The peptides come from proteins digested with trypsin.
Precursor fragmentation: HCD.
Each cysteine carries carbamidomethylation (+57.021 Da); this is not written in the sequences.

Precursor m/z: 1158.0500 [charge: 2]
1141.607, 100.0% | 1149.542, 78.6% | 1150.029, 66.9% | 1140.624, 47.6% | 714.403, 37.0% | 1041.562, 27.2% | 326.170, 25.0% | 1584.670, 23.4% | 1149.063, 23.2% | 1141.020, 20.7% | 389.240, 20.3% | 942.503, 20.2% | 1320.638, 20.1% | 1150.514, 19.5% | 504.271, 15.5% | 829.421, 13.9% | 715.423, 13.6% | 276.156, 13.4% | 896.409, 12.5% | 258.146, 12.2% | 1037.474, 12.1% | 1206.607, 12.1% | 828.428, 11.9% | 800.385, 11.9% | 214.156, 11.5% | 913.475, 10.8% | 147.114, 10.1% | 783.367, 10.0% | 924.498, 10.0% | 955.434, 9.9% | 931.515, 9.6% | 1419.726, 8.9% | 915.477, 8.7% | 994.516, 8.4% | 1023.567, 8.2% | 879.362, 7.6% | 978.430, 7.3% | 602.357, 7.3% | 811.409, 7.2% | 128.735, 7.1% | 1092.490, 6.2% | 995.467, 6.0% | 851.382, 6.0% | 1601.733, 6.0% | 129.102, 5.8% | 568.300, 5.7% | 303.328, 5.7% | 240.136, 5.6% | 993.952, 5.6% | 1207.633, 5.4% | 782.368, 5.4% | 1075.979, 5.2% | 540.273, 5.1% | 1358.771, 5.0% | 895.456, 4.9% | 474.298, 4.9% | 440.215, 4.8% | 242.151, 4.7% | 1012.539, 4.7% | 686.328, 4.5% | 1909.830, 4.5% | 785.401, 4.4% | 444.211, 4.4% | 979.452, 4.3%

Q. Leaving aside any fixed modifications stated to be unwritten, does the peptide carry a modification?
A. No, nothing to report.

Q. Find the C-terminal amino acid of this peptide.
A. K, that is, lysine.

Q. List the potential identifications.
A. QISNSNDHVNGSFSNPLDIEK
Posterior probability: 0.99

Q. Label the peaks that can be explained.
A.
- y1-H2O, 129.102
- y1, 147.114
- a2, 214.156
- b2, 242.151
- y2-H2O, 258.146
- y2, 276.156
- int(PLD), 326.170
- y3, 389.240
- int(NPLD), 440.215
- y4, 504.271
- int(PLDIE), 568.300
- y6, 714.403
- y7-NH3, 811.409
- b8-NH3, 879.362
- y8, 915.477
- b18-NH3²⁺, 955.434
- b9-NH3, 978.430
- y18²⁺, 993.952
- b9, 995.467
- y19²⁺, 1037.474
- b20-H2O²⁺, 1075.979
- b10-NH3, 1092.490
- p-H2O²⁺, 1149.063
- p-NH3²⁺, 1149.542
- y11, 1206.607
- y12, 1320.638
- y13, 1419.726
- b15-NH3, 1584.670
- b18-NH3, 1909.830